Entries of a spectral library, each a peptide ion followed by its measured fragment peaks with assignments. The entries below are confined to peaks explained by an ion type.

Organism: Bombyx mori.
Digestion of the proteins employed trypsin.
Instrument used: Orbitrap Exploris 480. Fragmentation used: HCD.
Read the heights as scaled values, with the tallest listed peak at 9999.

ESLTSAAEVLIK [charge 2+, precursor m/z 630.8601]
[147.113,5843] <y1>;[189.087,3459] <a2>
[199.072,4679] <b2-18>;[217.083,3720] <b2>
[260.197,3730] <y2>;[300.158,1867] <internal AEV>
[312.156,3617] <b3-18>;[371.196,1817] <internal AAEV>
[373.284,2850] <y3>;[413.205,2516] <b4-18>
[472.349,2350] <y4>;[514.311,1176] <y10-17^2>
[601.395,1194] <y5>;[743.471,4642] <y7>
[830.500,9999] <y8>;[931.547,8423] <y9>
[1044.627,1420] <y10>
Conf.: 99%